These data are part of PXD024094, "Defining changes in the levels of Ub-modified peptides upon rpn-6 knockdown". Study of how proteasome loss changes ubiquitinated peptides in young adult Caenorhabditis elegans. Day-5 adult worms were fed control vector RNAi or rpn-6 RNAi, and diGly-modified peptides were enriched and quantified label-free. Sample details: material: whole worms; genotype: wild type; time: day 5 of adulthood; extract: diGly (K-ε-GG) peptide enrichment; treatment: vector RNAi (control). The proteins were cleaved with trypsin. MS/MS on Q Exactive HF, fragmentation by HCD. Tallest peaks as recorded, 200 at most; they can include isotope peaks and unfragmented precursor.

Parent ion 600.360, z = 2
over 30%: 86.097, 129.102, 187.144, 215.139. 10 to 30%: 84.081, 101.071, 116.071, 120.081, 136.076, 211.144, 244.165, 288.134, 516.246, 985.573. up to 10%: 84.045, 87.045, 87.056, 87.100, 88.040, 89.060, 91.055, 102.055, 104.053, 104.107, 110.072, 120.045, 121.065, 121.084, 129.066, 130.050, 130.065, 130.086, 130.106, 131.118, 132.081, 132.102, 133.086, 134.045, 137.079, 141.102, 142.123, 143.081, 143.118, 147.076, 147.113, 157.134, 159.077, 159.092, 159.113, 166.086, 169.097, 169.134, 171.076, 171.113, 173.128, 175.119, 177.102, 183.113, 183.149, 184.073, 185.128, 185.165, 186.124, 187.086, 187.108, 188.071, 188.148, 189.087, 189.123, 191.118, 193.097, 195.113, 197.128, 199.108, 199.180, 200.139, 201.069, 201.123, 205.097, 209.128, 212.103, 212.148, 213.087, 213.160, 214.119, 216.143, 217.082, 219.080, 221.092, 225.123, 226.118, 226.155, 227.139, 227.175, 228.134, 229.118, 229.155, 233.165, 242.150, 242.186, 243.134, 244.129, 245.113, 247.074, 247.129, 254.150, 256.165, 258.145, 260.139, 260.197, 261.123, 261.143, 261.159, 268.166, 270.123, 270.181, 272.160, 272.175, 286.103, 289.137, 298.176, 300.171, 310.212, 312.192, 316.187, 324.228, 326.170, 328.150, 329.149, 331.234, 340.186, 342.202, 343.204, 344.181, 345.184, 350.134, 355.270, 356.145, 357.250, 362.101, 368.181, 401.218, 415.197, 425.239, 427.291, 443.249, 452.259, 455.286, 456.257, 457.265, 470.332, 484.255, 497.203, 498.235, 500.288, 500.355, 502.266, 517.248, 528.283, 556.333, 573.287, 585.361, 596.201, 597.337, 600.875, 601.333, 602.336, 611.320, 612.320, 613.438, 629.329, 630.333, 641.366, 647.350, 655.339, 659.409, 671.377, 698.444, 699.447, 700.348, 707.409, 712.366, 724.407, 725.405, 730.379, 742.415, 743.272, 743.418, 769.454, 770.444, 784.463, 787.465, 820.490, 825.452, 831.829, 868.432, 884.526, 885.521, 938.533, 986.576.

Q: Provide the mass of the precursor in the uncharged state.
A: Applying (m/z − 1.00728) × 2 yields 1198.705 Da.

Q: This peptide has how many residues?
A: 10 residues long.

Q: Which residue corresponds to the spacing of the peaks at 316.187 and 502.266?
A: Gap 186.079: tryptophan (W), residue mass 186.079.

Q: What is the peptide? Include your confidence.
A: TITWIDILKP
Estimated confidence: 90%

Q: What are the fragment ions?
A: immonium K-NH3 at 84.081; immonium L/I at 86.097; immonium L/I isotope at 87.100; immonium D at 88.040; y1 at 116.071; immonium W at 159.092; a2 at 187.144; a2 isotope at 188.148; b2-H2O at 197.128; IL-CO internal at 199.180; ID-CO internal at 201.123; b2 at 215.139; b2 isotope at 216.143; y2-H2O at 226.155; y2-NH3 at 227.139; IL internal at 227.175; ID internal at 229.118; LK internal at 242.186; y2 at 244.165; TW-CO internal at 260.139; TW-CO internal isotope at 261.143; TW-H2O internal at 270.123; WI-CO internal at 272.175; TW internal at 288.134; TW internal isotope at 289.137; b3-H2O at 298.176; WI internal at 300.171; b3 at 316.187; IDI internal at 342.202; IDI internal isotope at 343.204; ILK internal at 355.270; y3 at 357.250; ITW internal at 401.218; WID internal at 415.197; IDIL internal at 455.286; y4 at 470.332; b4-H2O at 484.255; b4 at 502.266; TWID internal at 516.246; TWID internal isotope at 517.248; WIDI internal at 528.283; y5 at 585.361; b5-H2O at 597.337; y6 at 698.444; y6 isotope at 699.447; b6-H2O at 712.366; b6 at 730.379; b7-H2O at 825.452; y7 at 884.526; b8-H2O at 938.533; y8 at 985.573; y8 isotope at 986.576

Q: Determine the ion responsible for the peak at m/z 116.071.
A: The ion y1 accounts for m/z 116.071: the last residue (P), charge 1+.

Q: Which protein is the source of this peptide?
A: VAB-10A protein (G5EEC3), residues 2898 to 2907; number of other genes with the same peptide: 1.